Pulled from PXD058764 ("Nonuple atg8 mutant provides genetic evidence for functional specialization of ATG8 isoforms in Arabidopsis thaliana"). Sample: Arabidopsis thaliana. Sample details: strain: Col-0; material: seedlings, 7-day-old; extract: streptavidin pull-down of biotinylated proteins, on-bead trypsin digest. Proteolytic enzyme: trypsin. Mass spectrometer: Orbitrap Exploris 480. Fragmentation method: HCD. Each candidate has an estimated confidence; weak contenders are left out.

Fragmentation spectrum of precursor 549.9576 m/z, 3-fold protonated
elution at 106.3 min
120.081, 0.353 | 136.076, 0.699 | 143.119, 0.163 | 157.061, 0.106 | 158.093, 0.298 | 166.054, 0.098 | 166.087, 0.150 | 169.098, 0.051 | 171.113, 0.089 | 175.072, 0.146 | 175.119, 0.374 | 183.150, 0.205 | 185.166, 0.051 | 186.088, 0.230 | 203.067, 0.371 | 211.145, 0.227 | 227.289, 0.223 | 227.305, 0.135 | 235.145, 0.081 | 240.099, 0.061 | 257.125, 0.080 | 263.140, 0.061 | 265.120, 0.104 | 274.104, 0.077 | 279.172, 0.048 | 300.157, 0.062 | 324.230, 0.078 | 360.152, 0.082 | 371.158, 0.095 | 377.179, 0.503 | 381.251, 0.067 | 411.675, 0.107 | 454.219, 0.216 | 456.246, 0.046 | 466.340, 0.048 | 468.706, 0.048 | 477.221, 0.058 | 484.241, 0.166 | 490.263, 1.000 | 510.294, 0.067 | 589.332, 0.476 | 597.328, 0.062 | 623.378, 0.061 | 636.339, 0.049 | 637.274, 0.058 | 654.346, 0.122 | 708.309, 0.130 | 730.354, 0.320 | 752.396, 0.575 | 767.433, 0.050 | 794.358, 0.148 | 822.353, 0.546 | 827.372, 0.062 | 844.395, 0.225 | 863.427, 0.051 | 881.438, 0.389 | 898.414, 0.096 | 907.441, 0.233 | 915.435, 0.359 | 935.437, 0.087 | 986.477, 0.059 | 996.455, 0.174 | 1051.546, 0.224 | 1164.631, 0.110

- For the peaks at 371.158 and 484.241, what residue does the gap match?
  Gap 113.083: leucine or isoleucine (L/I), residue mass 113.084.

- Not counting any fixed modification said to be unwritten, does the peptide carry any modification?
  No, nothing to report.

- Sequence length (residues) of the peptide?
  It contains 15 residues.

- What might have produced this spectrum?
  SDAPLIGIEYVISDR
Chance of being right: 0.99

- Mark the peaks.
  136.08 is immonium Y; 143.12 is int IG-CO; 158.09 is y(1)-NH3; 169.10 is int AP; 171.11 is int IG; 175.07 is a(2); 175.12 is y(1); 183.15 is int PL-CO; 203.07 is b(2); 211.15 is int PL; 235.15 is int YV-CO; 263.14 is int YV; 274.10 is b(3); 300.16 is int GIE; 324.23 is int PLI; 360.15 is y(3)-NH3; 371.16 is b(4); 377.18 is y(3); 381.25 is int PLIG; 456.25 is a(5); 484.24 is b(5); 490.26 is y(4); 589.33 is y(5); 597.33 is b(6); 623.38 is int PLIGIE; 636.34 is b(7)-H2O; 654.35 is b(7); 752.40 is y(6); 767.43 is b(8); 863.43 is y(7)-H2O; 881.44 is y(7); 1051.55 is y(9); 1164.63 is y(10)

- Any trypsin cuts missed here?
  No site was missed.

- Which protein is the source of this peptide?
  Oil body-associated protein 2C (OBAP2C, Q9C7N3), residues 81 to 95 (shared; other genes: 1).